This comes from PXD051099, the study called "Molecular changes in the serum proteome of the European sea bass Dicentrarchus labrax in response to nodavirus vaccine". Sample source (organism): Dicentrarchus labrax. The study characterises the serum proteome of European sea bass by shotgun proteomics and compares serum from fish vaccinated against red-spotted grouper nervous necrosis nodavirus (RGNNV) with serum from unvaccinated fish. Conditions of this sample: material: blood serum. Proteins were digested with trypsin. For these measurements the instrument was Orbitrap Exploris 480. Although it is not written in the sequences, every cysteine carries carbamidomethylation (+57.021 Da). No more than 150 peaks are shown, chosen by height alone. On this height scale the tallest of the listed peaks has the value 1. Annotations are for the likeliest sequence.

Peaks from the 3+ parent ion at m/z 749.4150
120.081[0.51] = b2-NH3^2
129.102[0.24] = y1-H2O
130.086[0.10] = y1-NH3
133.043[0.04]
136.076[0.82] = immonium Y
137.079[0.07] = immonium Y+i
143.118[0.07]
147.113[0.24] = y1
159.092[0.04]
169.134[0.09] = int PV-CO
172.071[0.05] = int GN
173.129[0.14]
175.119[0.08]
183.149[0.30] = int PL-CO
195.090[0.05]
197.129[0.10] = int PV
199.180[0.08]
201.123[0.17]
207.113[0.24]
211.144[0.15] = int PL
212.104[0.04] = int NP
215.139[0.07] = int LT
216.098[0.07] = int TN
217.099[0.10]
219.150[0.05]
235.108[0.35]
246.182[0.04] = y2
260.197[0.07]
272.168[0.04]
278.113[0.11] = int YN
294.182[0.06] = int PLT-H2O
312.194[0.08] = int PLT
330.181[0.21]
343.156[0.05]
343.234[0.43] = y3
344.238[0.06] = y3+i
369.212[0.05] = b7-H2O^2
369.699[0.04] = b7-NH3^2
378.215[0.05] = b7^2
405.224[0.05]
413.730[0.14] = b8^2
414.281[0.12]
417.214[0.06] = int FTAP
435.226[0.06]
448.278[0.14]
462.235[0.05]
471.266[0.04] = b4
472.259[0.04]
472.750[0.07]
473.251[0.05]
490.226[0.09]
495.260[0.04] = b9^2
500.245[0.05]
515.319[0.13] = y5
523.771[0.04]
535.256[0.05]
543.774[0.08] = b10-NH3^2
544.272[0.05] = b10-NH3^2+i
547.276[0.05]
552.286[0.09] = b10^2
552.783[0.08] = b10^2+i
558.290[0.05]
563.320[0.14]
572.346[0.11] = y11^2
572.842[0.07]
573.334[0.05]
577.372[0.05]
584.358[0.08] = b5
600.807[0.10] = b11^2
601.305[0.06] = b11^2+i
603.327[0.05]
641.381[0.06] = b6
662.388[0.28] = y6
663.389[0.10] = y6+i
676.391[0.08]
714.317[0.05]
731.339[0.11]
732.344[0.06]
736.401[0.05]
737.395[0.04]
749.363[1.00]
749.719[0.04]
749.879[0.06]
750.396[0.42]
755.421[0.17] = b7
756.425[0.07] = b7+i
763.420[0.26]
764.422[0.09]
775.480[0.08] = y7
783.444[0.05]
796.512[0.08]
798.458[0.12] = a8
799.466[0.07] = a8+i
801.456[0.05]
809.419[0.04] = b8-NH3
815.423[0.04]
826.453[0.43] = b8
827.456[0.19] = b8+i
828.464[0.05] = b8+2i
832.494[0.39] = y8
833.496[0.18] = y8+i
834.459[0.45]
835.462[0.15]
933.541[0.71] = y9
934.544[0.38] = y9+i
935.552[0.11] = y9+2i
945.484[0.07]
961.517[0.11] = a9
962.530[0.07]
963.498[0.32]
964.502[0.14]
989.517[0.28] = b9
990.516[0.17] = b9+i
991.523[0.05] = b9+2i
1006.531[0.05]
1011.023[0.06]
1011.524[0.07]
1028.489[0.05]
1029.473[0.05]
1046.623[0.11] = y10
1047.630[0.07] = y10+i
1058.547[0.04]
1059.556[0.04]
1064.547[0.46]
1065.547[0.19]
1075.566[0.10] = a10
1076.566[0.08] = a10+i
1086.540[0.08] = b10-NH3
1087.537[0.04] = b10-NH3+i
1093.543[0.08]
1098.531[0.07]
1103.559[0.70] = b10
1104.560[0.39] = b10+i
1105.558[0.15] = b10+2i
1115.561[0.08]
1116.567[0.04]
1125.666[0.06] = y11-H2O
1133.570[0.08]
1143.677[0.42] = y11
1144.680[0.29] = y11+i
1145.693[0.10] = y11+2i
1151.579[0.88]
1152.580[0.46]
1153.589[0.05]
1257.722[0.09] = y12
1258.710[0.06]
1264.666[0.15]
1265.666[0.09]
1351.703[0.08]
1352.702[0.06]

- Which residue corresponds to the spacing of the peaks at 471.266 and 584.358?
  Delta = 113.092; match: leucine or isoleucine (L/I) (residue mass 113.084).

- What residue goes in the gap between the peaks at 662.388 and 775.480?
  Difference 113.092, in line with leucine or isoleucine (L/I) (residue mass 113.084).

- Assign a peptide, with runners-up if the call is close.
  VRTNIGNAYNPLTGIFTAPVK
Chance of being right: 99%
Probable co-eluting peptide: FSISTEASLDSTLK, 2+, precursor 749.88. Ions: b2 (235.108) | y2 (260.197) | b4 (435.226) | y4 (448.278) | y6 (676.391) | y7 (763.420) | y8 (834.459) | y9 (963.498) | y10 (1064.547) | y11 (1151.579) | y12 (1264.666) | y13 (1351.703)